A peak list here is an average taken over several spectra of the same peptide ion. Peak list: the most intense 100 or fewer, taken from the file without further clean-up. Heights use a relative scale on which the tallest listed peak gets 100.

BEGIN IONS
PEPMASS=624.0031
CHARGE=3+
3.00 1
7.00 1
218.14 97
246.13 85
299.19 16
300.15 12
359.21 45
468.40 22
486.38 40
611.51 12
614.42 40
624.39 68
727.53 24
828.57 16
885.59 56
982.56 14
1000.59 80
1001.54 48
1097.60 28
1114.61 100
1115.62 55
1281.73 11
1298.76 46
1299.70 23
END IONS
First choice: NMINVALNN[+0.9840]GTL[+6.0201]QHPVK
Est. probability: 95%
Formula: C74[13C]6H134N24O25S | Organism: Escherichia coli
Peak annotations: y(6) 727.53 | y(7) +T 828.57 | y(8) +G 885.59 | y(9) +N[+0.9840] 1000.59 | y(10) +N 1114.61 | y(11)++ +L 614.42 | y(12) +A 1298.76 | b(3) +NMI 359.21 | y(9)-H2O 982.56 | y(10)-NH3 1097.60 | y(12)-NH3 1281.73 | a(2) 218.14 | b(2) or y(2) 246.13 | y(9) M+1 1001.54 | y(10) M+1 1115.62 | y(12) M+1 1299.70

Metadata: Sampled organism(s): Escherichia coli. Fragmentation type: HCD. MS2 resolution: low (0.5 m/z tolerance).